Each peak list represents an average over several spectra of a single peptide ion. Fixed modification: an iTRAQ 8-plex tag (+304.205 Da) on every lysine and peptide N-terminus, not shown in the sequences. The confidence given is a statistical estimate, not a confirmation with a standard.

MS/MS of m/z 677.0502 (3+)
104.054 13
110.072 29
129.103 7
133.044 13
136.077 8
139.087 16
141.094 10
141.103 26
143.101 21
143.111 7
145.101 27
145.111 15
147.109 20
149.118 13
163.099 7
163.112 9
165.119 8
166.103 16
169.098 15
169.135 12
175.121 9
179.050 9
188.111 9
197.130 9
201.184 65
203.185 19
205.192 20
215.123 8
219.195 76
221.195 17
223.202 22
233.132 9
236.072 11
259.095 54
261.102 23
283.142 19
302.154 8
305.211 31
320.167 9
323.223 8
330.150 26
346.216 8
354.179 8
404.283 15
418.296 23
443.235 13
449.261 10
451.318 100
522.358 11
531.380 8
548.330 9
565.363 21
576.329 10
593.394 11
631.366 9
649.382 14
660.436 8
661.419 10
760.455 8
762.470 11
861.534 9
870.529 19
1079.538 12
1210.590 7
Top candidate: VFNNNGEMLIAAK
Confidence: almost certain
Theoretical neutral mass: 2028.1288 Da; Cleavages seen: 6 of 12; Protein: Probable dimethyl sulfoxide reductase chain YnfF (ynfF, P77783); Protein positions: 735-747; Order not shown by the fragments: F2-E7
Ion assignments:
104.054	Imm-M
305.211	intact tag
404.283	b1+
451.318	y1+
522.358	y2+
593.394	y3+
1079.538	b7+
1210.590	b8+

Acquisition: Biological source: Escherichia coli. The experiment used HCD for fragmentation.